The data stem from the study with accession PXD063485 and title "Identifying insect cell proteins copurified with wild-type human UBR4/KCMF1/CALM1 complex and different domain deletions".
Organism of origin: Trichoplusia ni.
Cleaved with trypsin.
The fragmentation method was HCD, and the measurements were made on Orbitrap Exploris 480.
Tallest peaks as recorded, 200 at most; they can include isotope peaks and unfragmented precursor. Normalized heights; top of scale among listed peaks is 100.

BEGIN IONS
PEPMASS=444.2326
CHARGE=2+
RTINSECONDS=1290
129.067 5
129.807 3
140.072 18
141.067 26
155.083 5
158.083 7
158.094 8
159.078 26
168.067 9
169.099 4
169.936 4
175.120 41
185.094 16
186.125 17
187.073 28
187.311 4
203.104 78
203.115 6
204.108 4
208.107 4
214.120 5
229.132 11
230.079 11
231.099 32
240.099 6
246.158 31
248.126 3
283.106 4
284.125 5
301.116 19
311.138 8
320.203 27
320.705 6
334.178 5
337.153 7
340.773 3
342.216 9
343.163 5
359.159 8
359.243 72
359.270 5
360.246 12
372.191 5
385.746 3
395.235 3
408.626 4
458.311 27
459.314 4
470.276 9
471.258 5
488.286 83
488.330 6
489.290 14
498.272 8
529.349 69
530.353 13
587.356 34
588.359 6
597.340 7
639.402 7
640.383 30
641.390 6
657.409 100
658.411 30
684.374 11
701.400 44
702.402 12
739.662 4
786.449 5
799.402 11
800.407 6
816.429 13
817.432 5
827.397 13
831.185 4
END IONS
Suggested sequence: ADNVEIAR
Est. probability: 0.99
PTMs: none
Formula: C36H62N12O14
Calculated monoisotopic mass: 886.4508 Da
Bond coverage: 7 of 7
Species: Trichoplusia ni
Observed mass: 886.451 Da
Fragment ions:
158.094: y1-NH3
159.078: a2
175.120: y1
186.125: NV-CO internal
187.073: b2
214.120: NV internal
229.132: y2-NH3
230.079: DN internal
246.158: y2
283.106: b3-H2O
301.116: b3
342.216: y3-NH3
343.163: NVE internal
359.243: y3
360.246: y3 iso1
470.276: y4-H2O
471.258: y4-NH3
488.286: y4
489.290: y4 iso1
587.356: y5
588.359: y5 iso1
684.374: y6-NH3
701.400: y6
702.402: y6 iso1
799.402: y7-NH3
800.407: y7-NH3 iso1
816.429: y7
817.432: y7 iso1